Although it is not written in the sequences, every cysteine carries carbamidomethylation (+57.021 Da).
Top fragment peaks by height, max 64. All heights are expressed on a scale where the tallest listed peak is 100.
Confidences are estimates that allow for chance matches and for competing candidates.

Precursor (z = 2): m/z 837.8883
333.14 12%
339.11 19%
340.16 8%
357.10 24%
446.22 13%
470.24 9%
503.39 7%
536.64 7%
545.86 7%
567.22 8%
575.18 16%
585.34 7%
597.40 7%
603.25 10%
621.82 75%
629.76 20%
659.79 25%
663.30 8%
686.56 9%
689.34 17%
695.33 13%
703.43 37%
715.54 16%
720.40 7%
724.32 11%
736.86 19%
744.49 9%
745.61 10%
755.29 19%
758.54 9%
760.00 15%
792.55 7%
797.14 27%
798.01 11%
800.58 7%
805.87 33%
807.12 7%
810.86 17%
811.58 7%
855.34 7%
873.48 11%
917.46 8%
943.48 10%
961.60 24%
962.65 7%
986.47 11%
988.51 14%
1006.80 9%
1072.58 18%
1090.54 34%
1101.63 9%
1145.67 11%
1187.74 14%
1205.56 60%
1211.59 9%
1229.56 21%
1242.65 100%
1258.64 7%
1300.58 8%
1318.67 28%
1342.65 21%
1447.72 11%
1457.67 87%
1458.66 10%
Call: [Formyl]-QAELDEEEKEIDAK
ID confidence: fairly high, 90%
Modifications: formylation on the N-terminus; Elemental formula: C69H111N17O31; Monoisotopic mass: 1673.7632 Da; Matched intensity: 49%; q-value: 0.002; Neutral mass: 1673.762 Da
Fragment matches:
333.14 12% [y3]
339.11 19% [b3-H2O]
340.16 8% [?]
357.10 24% [b3]
446.22 13% [y4]
470.24 9% [b4]
503.39 7% [?]
536.64 7% [?]
545.86 7% [y9²⁺]
567.22 8% [b5-H2O]
575.18 16% [?]
585.34 7% [b5]
597.40 7% [?]
603.25 10% [y10²⁺]
621.82 75% [?]
629.76 20% [?]
659.79 25% [y11²⁺]
663.30 8% [?]
686.56 9% [?]
689.34 17% [?]
695.33 13% [?]
703.43 37% [y6]
715.54 16% [y12-H2O²⁺]
720.40 7% [b12-H2O²⁺]
724.32 11% [y12²⁺]
736.86 19% [?]
744.49 9% [?]
745.61 10% [?]
755.29 19% [?]
758.54 9% [?]
760.00 15% [y13²⁺]
792.55 7% [?]
797.14 27% [?]
798.01 11% [?]
800.58 7% [?]
805.87 33% [?]
807.12 7% [?]
810.86 17% [?]
811.58 7% [?]
855.34 7% [?]
873.48 11% [?]
917.46 8% [?]
943.48 10% [y8-H2O]
961.60 24% [y8]
962.65 7% [y8 13C]
986.47 11% [?]
988.51 14% [?]
1006.80 9% [?]
1072.58 18% [y9-H2O]
1090.54 34% [y9]
1101.63 9% [?]
1145.67 11% [?]
1187.74 14% [?]
1205.56 60% [y10]
1211.59 9% [b10-H2O]
1229.56 21% [b10]
1242.65 100% [?]
1258.64 7% [?]
1300.58 8% [?]
1318.67 28% [y11]
1342.65 21% [b11]
1447.72 11% [y12]
1457.67 87% [b12]
1458.66 10% [b12 13C]

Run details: Species listed for the study: Mus musculus and Rattus norvegicus. Sample conditions: material: brain membrane fraction; treatment: affinity purification with anti-NXPH1; method: Orbitrap Elite, CID top10. Protein cleavage by trypsin. Precursor fragmentation: CID. The fragment scans are low resolution (about ±0.5 m/z).